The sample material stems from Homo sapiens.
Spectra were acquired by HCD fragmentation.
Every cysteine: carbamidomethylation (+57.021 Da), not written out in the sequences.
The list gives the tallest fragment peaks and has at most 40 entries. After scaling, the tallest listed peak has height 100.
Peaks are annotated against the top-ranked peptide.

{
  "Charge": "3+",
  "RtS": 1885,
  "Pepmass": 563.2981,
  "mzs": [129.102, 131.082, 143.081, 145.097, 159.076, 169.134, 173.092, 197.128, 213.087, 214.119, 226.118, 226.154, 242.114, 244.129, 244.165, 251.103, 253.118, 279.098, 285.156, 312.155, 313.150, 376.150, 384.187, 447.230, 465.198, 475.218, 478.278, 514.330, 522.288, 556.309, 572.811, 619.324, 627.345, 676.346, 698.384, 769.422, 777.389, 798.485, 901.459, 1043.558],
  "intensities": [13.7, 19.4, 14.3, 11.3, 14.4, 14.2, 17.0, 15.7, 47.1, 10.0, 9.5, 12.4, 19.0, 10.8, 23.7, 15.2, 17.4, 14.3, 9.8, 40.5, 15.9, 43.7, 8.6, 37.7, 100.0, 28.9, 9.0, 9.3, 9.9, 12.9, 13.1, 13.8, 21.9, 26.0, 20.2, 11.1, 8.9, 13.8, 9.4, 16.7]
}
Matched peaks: y2 +PK = 244.165, y5 +KAA = 514.330, y8 +ANV = 798.485, y11 +GGM = 1043.558, y11++ = 522.288, y12++ +T = 572.811, b2 +SA = 159.076, y1-H2O = 129.102, y2-H2O = 226.154, b3-H2O = 242.114, b4-H2O = 313.150, b5-H2O = 384.187, a2 = 131.082, int. AAA = 214.119, int. ATA-H2O = 226.118, int. ATA = 244.129, int. ANV = 285.156
Match: SATAAAATGGMANVKAAPK (prob. 0.90)
Mods: none | Formula: C70H122N22O24S | Calculated monoisotopic mass: 1686.8723 Da | Share of listed intensity explained: 29% | Backbone bonds with an ion: 6 of 18 | Measured neutral mass: 1686.872 Da